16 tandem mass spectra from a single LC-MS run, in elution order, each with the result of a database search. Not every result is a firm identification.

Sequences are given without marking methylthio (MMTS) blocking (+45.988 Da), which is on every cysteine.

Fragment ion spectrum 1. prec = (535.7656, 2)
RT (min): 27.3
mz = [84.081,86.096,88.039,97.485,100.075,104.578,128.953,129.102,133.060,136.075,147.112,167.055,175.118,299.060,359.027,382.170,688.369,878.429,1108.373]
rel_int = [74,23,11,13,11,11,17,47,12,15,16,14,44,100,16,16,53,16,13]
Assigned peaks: none
Sequence: not identified

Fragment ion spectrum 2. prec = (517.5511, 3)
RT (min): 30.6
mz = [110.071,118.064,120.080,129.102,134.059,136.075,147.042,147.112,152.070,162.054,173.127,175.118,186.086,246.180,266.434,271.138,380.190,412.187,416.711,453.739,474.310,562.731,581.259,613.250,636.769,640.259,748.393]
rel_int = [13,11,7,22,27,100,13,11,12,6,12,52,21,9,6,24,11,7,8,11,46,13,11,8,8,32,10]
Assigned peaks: none
Sequence: none found

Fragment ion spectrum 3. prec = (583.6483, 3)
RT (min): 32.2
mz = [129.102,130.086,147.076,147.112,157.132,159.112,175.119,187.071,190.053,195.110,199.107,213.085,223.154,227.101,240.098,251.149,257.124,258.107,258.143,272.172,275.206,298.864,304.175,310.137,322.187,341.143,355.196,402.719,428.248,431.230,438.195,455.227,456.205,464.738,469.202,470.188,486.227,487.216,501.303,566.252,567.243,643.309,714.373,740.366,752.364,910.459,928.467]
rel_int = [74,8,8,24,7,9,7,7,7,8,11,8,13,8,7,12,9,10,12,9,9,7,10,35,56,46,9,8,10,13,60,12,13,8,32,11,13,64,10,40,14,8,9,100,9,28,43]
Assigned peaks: y_1-18 = 129.102 | y_1-17 = 130.086 | y_1 = 147.112 | a_2 = 157.132 | int. ISG = 258.143 | y_2 = 275.206 | b_3-18 = 304.175 | b_3 = 322.187 | int. NPE = 341.143 | int. KPE = 355.196 | b_8-17(2+) = 402.719 | y_8(2+) = 464.738 | y_4 = 501.303 | y_13(2+) = 714.373 | y_8-18 = 910.459 | y_8 = 928.467
Sequence: ALHISGNKPESNPEKK
ID confidence: probable, 90%

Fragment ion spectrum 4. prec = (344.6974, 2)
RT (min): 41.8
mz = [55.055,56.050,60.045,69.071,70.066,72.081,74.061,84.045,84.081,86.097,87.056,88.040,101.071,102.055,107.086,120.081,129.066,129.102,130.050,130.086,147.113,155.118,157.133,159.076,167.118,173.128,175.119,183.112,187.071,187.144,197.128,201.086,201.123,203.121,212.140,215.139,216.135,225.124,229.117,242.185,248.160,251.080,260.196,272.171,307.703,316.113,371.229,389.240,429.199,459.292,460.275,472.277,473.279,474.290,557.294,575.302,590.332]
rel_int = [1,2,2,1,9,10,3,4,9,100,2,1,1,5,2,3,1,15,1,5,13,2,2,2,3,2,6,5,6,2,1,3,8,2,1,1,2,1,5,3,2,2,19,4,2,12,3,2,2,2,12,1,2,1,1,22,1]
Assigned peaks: none
Sequence: no peptide assigned

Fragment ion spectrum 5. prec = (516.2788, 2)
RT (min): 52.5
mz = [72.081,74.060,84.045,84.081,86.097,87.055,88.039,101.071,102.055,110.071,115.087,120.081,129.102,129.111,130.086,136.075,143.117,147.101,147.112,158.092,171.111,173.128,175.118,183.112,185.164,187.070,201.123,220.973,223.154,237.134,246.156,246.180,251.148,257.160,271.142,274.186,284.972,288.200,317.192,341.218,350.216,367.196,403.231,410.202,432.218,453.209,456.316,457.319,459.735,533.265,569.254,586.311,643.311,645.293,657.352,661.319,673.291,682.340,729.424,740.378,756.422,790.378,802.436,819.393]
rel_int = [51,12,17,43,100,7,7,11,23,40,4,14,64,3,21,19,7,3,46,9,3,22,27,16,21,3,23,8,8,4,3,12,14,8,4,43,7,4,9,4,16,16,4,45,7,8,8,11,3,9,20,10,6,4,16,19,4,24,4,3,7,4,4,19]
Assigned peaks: none
Sequence: no confident match

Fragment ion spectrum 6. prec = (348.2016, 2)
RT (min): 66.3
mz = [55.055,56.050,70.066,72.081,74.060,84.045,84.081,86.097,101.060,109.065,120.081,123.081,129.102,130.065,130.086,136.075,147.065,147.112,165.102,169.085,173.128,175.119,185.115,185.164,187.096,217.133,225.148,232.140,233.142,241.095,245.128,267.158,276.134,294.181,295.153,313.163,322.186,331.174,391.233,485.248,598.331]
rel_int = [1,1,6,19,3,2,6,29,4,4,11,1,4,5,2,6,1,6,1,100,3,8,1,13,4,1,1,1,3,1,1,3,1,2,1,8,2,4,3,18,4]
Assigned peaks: none
Sequence: no confident match

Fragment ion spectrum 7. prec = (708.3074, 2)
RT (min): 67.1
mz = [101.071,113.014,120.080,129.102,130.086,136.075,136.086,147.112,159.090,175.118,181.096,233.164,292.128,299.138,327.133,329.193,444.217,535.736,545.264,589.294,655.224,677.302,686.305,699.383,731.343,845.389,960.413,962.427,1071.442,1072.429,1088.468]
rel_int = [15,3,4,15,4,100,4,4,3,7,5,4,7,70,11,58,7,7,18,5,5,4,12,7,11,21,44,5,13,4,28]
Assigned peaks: none
Sequence: no confident match

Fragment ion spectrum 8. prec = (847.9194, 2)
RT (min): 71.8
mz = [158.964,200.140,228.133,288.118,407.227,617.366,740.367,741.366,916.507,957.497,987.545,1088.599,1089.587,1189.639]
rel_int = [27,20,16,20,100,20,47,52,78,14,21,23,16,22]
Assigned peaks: b_3 = 288.118 | y_3 = 407.227 | y_5 = 617.366 | y_8 = 916.507 | y_9 = 987.545 | y_10 = 1088.599 | y_11 = 1189.639
Sequence: ATDAM[Oxidation]TTAPTTPIPYK
ID confidence: probable, 90%

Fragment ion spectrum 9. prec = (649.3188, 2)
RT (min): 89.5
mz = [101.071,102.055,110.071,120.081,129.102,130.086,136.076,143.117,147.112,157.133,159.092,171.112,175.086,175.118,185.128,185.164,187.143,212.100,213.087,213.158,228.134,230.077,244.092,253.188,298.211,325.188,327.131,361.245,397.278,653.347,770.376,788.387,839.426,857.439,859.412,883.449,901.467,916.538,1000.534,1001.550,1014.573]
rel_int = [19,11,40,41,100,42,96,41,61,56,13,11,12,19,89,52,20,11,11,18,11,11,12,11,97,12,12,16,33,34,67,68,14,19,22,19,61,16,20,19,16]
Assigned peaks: none
Sequence: unknown

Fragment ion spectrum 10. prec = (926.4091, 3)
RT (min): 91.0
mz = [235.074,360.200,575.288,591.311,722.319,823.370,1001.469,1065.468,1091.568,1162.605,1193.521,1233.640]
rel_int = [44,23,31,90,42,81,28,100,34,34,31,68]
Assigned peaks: b_2 = 235.074 | y_3 = 360.200 | y_5 = 575.288 | y_6 = 722.319 | y_7 = 823.370 | y_9-64 = 1001.469 | y_9 = 1065.468 | b_11 = 1193.521
Sequence: M[Oxidation]SADFGRPSLDYENLNQTM[Oxidation]SQANR
ID confidence: probable, 90%

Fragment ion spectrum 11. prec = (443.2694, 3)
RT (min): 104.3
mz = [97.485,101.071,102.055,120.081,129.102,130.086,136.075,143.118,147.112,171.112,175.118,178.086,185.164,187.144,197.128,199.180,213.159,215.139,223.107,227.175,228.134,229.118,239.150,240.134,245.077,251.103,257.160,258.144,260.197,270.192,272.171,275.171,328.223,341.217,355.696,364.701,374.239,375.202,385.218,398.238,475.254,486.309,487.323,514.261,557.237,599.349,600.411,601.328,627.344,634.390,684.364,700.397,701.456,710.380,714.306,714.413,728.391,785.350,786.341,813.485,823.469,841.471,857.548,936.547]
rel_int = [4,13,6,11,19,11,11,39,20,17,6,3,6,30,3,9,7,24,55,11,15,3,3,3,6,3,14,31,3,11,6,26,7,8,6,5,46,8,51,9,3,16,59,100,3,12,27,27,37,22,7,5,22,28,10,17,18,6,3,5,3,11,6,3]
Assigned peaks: none
Sequence: unidentified

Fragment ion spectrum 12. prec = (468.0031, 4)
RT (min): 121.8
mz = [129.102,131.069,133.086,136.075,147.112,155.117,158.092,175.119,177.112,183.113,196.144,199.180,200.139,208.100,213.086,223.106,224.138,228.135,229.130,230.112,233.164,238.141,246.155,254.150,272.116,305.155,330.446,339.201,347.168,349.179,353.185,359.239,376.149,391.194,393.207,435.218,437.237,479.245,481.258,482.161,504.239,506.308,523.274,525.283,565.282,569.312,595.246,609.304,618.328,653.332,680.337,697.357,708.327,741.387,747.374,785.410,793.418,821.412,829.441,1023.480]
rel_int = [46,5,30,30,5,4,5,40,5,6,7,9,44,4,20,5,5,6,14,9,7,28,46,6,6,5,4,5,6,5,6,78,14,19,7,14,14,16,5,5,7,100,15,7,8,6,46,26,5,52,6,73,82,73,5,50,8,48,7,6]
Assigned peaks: Imm-Y = 136.075 | y_1-17 = 158.092 | y_1 = 175.119 | a_2 = 200.139 | b_2 = 228.135 | y_2-17 = 229.130 | y_2 = 246.155 | b_3-17 = 339.201 | y_3 = 359.239 | int. PDY = 376.149 | int. KFD = 391.194 | y_4 = 506.308 | b_5 = 618.328 | b_6 = 747.374
Sequence: NLKFDEKPDYLFLAR
ID confidence: secure, 98%

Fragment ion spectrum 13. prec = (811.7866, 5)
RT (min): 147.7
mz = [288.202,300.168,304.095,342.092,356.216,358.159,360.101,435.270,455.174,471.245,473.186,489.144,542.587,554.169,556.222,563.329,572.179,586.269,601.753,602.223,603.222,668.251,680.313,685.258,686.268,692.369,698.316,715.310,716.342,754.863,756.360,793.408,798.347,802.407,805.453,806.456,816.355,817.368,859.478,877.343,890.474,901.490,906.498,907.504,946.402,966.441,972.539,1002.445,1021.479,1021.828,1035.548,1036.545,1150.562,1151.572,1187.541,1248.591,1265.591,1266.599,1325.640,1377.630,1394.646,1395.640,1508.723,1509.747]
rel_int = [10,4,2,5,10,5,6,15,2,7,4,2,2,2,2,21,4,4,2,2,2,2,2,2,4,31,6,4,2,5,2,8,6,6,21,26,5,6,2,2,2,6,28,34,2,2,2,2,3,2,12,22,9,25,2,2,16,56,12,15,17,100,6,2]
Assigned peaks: none
Sequence: unassigned
Part of the spectrum fits: LLEDDETLEQFLR/2 at m/z 810.91, with y_2 = 288.202 | b_3 = 356.216 | y_3 = 435.270 | b_4 = 471.245 | y_4 = 563.329 | b_5 = 586.269 | y_5 = 692.369 | b_6 = 715.310 | y_6 = 805.453 | y_7 = 906.498 | y_8 = 1035.548 | y_11 = 1394.646

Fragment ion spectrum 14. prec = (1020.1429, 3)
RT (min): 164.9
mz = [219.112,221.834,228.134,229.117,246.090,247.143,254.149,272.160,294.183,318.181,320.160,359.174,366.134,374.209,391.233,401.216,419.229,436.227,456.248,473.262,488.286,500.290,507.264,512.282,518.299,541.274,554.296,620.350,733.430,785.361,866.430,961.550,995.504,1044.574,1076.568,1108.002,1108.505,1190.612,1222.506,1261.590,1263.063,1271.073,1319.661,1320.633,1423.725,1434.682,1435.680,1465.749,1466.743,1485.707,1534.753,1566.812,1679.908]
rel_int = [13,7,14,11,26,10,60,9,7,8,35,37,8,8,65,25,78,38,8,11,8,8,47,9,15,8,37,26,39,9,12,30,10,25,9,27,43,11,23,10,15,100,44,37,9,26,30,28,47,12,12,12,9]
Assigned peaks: none
Sequence: not identified

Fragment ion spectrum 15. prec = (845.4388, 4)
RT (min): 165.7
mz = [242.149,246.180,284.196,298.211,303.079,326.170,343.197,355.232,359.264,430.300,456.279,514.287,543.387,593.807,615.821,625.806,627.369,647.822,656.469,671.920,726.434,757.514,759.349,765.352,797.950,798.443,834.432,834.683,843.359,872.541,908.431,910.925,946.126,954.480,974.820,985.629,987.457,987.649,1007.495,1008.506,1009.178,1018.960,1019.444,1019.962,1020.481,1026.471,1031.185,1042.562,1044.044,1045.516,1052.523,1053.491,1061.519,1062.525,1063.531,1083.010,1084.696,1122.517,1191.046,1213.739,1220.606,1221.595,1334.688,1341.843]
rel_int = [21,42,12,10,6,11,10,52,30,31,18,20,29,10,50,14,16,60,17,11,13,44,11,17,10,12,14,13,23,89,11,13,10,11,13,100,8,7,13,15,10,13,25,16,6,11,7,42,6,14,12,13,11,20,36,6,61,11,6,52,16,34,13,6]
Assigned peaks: none
Sequence: no peptide assigned

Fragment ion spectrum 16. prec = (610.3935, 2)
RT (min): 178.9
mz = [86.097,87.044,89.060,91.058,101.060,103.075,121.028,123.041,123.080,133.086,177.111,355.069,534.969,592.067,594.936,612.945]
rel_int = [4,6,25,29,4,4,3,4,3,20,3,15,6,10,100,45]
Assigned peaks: none
Sequence: not identified

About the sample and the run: This one is from Saccharomyces cerevisiae. Conditions of this sample: material: whole cell lysate, affinity pulldown eluate; medium: YPD; time: mid-exponential phase. Digestion: trypsin. The experiment used Q Exactive as its mass spectrometer.